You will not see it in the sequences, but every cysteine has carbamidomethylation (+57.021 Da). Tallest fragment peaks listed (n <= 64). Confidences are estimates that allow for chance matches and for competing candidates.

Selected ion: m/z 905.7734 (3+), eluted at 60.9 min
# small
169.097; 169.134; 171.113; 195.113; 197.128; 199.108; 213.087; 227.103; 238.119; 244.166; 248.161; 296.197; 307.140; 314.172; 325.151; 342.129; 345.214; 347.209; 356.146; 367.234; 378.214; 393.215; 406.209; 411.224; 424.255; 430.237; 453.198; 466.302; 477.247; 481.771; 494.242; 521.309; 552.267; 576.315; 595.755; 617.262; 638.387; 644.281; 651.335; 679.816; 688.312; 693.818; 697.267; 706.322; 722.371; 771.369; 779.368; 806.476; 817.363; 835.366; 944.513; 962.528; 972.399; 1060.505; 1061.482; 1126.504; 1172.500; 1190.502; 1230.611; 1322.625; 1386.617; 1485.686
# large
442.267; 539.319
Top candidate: FAKM(+15.99)PDEPEEPVVAVSS(+79.97)PAVPPPTK 75% or FAKM(+15.99)PDEPEEPVVAVS(+79.97)SPAVPPPTK 25%
Same sequence; the site is what is uncertain.
Protein: Bromodomain-containing protein 4 (BRD4, O60885)
Position in protein: 454-478
Taxon: Homo sapiens
Measured neutral mass: 2714.298 Da
Marked peaks (best match): PA internal (169.097), PV-CO internal (169.134), VA internal (171.113), PP internal (195.113), PV internal (197.128), PT internal (199.108), PD internal (213.087), EP internal (227.103), y2 (248.161), PVV internal (296.197), PDE internal (342.129), y3 (345.214), b3 (347.209), EPE internal (356.146), PVVA internal (367.234), PPPT internal (393.215), y4-H2O (424.255), y4 (442.267), PEEP internal (453.198), PVVAV internal (466.302), y10-H3PO4++ (481.771), b4 (494.242), y5-H2O (521.309), y5 (539.319), PEEPV internal (552.267), b10++ (595.755), y6 (638.387), b11++ (644.281), PEEPVV internal (651.335), b6-H2O (688.312), b12++ (693.818), PDEPEE internal (697.267), b6 (706.322), b7-CH4SO (771.369), y8 (806.476), b7 (835.366), y10-H3PO4 (962.528), y10 (1060.505), b10-CH4SO (1126.504), b10-H2O (1172.500), b10 (1190.502), y12 (1230.611), b12-CH4SO (1322.625), b12 (1386.617), b13 (1485.686)

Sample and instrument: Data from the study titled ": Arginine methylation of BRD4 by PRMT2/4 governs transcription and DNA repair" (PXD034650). The sample under study is from Homo sapiens. Recorded for this sample: strain: HEK293T; material: Myc-BRD4 immunoprecipitate gel band; genotype: overexpression of Myc-BRD4. Digestion enzyme: trypsin. The mass spectrometer used was Orbitrap Fusion Lumos, with HCD as the fragmentation method.